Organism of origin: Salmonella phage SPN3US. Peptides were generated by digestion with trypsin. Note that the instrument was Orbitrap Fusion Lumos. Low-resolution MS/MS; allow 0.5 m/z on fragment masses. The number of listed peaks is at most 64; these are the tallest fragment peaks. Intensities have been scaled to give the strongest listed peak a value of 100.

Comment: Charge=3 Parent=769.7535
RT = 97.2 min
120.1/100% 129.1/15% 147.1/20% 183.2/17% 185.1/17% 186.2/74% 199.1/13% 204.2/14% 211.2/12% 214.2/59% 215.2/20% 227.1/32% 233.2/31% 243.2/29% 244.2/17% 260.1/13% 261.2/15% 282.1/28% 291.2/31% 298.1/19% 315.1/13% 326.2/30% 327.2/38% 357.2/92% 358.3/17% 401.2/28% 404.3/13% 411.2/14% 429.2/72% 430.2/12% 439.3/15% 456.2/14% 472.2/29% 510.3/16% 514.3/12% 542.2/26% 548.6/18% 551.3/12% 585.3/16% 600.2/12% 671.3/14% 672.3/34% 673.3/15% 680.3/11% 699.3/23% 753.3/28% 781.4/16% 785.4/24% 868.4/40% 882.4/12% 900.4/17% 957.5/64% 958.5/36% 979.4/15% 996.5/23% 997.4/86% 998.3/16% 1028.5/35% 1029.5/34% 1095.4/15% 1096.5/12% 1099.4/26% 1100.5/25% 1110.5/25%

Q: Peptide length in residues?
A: It contains 23 residues.

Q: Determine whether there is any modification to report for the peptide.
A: No, none to report.

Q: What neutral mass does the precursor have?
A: Neutral mass = 3 × (m/z − 1.00728) = 2306.239 Da.

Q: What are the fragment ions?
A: {"y1 +K": 147.1, "y2 +L": 260.1, "y3 +P": 357.2, "y4 +D": 472.2, "y5 +I": 585.3, "y6 +S": 672.3, "y7 +I": 785.4, "y8 +D": 900.4, "y9 +G": 957.5, "y10 +A": 1028.5, "y11 +A": 1099.4, "b2 +NV": 214.2, "b3 +L": 327.2, "b4 +E": 456.2, "b6 +SG": 600.2, "b7 +V": 699.3, "b10 +APE": 996.5, "b11 +V": 1095.4, "b11++": 548.6, "y2-NH3": 243.2, "y8-H2O": 882.4, "b10-NH3": 979.4, "a2": 186.2, "a7": 671.3, "y3 iso1": 358.3, "y6 iso1": 673.3, "y9 iso1": 958.5, "b11 iso1": 1096.5}

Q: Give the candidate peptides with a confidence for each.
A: NVLESGVAPEVLAAGDISIDPLK
Estimated confidence: 0.99

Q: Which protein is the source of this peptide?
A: Uncharacterized protein (SPN3US_0127, G5DEM0), residues 10 to 32.